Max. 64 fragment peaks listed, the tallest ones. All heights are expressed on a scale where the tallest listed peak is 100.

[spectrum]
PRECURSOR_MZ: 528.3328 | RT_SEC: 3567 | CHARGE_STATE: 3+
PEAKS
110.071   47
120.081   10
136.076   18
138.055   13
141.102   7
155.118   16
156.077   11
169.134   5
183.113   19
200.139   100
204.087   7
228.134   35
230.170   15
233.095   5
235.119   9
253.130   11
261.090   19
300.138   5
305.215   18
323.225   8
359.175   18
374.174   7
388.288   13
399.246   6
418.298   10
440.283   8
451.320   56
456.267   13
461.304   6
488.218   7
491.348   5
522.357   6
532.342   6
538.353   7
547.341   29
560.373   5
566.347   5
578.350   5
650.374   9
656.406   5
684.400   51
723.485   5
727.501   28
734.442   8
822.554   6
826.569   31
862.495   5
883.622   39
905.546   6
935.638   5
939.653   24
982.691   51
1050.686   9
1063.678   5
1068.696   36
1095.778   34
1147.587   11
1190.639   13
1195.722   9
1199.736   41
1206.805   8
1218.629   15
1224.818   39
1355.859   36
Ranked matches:
1. NLMEIVK(tmtpro)K(tmtpro) | 0.99
Mass error: -0.5 ppm
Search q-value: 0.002
Protein: AP-3 complex subunit delta-1 (Ap3d1, F7F0K5)
Organism: Rattus norvegicus
Neutral mass: 1581.977 Da
Residues whose order the peaks leave open: N1-L2
Peak assignments:
- y1, 451.320
- y2, 883.622
- y3, 982.691
- y4, 1095.778
- y5, 1224.818
- y6, 1355.859
- b2, 228.134
- b3, 359.175
- b4, 488.218
- y5-H2O, 1206.805
- a2, 200.139
- int LME, 374.174
- tag ion, 305.215

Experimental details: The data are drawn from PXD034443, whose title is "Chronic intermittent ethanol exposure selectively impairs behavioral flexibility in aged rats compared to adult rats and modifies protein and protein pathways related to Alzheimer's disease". This sample is of Rattus norvegicus origin. For digestion, trypsin was used. The instrument used was Q Exactive HF.